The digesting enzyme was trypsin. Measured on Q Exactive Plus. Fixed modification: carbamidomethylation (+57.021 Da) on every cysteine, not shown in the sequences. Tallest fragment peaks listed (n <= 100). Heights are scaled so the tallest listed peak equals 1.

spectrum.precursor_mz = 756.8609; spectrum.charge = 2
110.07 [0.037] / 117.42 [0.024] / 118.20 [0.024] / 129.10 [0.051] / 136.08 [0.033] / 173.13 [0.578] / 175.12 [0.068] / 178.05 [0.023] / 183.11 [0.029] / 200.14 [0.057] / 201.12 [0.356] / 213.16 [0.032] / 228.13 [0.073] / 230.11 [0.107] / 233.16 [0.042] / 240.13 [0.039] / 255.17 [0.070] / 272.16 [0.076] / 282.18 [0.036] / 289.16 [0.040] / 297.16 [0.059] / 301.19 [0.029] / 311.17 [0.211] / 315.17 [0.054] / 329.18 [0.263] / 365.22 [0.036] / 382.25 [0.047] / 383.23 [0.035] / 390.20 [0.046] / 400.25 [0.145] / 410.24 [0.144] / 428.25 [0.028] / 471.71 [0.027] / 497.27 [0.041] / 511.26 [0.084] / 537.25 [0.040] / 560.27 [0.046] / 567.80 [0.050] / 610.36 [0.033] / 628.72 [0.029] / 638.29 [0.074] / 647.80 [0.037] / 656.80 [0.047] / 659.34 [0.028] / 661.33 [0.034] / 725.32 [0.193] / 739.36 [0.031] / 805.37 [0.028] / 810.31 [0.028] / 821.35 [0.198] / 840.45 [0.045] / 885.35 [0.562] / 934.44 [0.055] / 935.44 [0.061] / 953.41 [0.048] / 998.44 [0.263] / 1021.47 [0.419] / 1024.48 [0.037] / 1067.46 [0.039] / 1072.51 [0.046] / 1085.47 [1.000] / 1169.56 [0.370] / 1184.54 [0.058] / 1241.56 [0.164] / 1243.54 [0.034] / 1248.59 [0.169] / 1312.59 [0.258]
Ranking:
1. TVAGVSICSTM[Oxidation]TNR [99%]
Calculated monoisotopic mass: 1511.7072 Da | Precursor error: +0.0 ppm | Explained intensity: 78% | Bond coverage: 12 of 13 | Observed mass: 1511.707 Da | Stretches of unproven order: T1-V2
Peak annotations: 173.13 a2; 175.12 y1; 183.11 b2-H2O; 201.12 b2; 228.13 internal VAG; 272.16 b3; 289.16 y2; 301.19 a4; 311.17 b4-H2O; 315.17 internal AGVS; 329.18 b4; 390.20 y3; 400.25 a5; 410.24 b5-H2O; 428.25 b5; 497.27 b6-H2O; 537.25 y4; 610.36 b7-H2O; 638.29 y5; 647.80 y12-H2O^2; 656.80 y12^2; 661.33 y6-CH4SO; 725.32 y6; 821.35 y7-CH4SO; 885.35 y7; 934.44 y8-CH4SO; 935.44 y8-CH4SO M+1; 998.44 y8; 1021.47 y9-CH4SO; 1067.46 y9-H2O; 1085.47 y9; 1184.54 y10; 1241.56 y11; 1248.59 y12-CH4SO; 1312.59 y12